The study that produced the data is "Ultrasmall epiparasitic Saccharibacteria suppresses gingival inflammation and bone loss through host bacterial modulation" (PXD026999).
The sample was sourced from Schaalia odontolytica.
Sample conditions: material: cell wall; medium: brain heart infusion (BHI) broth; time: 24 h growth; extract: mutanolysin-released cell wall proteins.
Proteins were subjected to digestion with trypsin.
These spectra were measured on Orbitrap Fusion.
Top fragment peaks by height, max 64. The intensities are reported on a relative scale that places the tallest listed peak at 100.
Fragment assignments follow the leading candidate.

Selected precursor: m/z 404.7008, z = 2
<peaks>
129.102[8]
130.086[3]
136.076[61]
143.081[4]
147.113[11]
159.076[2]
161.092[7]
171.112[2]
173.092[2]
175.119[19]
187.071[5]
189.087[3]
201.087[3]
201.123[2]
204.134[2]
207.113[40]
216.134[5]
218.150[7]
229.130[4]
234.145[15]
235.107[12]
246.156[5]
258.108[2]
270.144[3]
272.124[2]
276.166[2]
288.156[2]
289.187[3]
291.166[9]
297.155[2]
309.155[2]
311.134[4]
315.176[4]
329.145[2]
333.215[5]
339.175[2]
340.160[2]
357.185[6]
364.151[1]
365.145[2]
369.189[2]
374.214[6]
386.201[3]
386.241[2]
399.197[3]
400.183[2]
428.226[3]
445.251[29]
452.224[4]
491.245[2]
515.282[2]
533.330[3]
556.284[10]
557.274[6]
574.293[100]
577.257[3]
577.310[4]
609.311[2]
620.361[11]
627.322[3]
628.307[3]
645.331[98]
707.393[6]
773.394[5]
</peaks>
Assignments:
ion	m/z
y5	574.29
y6	645.33
imm Y	136.08
a2	207.11
y4	445.25
y1	175.12
b2	235.11
y5-H2O	556.28
y3	374.21
y3-NH3	357.19
y2	246.16
y2-NH3	229.13
int(EAQ-H2O)	311.13
y6-NH3	628.31
int(AE)	201.09
y6-H2O	627.32
y4-NH3	428.23
int(AE-CO)	173.09
int(EAQ)	329.15
int(AEAQ)	400.18
int(AEA)	272.12
b3	364.15
Sequence: YAEAQAR (prob. 0.99)
Mods: none; Formula: C34H53N11O12; Calculated monoisotopic mass: 807.3875 Da; Mass error: -0.6 ppm; Cleavages seen: 6 of 6; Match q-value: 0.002; Precursor neutral mass: 807.387 Da; Order not fixed by the main ion series: none